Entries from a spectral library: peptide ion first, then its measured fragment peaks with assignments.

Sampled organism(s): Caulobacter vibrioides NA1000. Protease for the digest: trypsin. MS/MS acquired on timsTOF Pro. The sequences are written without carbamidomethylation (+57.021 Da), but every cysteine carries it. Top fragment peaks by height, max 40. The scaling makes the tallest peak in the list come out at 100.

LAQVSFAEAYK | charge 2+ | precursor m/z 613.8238
254.150 8
257.140 7
298.173 5
310.167 9
313.186 9 b3
315.194 9
345.128 5
381.210 10 y3
384.265 9
407.189 5
408.197 6 y7 2+
417.208 11
436.736 6
445.119 6
445.212 5
462.235 9 int. QVSF
474.765 6
506.227 6
514.227 7
522.226 6
548.772 7 y10-NH3 2+
557.782 7
561.926 6
581.297 41 y5
604.819 13 precursor-H2O 2+
623.257 6
627.272 6
630.779 8
728.361 32 y6
744.808 6
815.391 77 y7
914.456 100 y8
1001.520 6
1024.499 20
1024.507 45 y9-H2O
1025.506 53 y9-NH3
1042.518 24
1042.522 40 y9
1078.516 9
1113.550 13 y10
Conf.: firm, 99%

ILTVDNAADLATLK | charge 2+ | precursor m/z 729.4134
200.182 11
227.172 62 b2
268.210 10
311.217 25
328.222 32 b3
360.200 17
381.286 11
409.286 19 b4-H2O
444.230 11
516.774 12
525.316 11
540.230 21
540.789 11
541.240 24
542.314 24 b5
545.353 25
545.370 12 y5
553.251 11
558.287 36
607.320 10 y12-H2O 2+
617.339 16
660.390 17 y6
664.360 19 y13-NH3 2+
669.352 12
707.396 18
727.408 9 b7
731.432 58 y7
744.379 40
802.466 29 y8
853.407 10
916.496 42 y9
1031.535 100 y10
1130.607 28 y11
1130.645 16
1230.625 10
1231.656 73 y12
1233.641 15
1344.739 34 y13
1439.802 90
1457.820 85 precursor
Conf.: firm, 99%